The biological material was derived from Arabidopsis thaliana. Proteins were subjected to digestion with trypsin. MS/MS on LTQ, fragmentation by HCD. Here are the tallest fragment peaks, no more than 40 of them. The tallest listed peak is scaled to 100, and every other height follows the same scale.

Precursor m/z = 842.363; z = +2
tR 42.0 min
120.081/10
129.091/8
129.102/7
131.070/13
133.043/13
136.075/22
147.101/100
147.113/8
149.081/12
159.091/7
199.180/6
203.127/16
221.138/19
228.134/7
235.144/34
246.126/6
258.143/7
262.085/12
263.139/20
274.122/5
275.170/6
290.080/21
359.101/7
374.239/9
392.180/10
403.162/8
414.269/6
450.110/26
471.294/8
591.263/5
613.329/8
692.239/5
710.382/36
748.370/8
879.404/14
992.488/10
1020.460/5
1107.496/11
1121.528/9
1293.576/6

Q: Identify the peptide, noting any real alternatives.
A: C[+57.0215]EC[+57.0215]LEIMC[+57.0215]DVVQK, 99%

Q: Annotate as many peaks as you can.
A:
mz,ion
450.110,b3+
290.080,b2+
879.404,y7+
133.043,a1+
262.085,a2+
992.488,y8+
374.239,y3+
1121.528,y9+
147.113,y1+
748.370,y6+
403.162,int EC[+57.0215]L
258.143,y2-NH3+
129.102,y1-H2O+
275.170,y2+
692.239,b5+

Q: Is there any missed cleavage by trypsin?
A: No site was missed.

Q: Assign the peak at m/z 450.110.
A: Peak at m/z 450.110, assigned b3+: the first 3 residues (CEC), charge 1+.

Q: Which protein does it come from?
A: Cullin-associated NEDD8-dissociated protein 1 (CAND1, Q8L5Y6), residues 148 to 160; the same sequence is also encoded elsewhere (other genes: 4).

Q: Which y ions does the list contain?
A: y1, y2, y3, y6, y7, y8 and y9.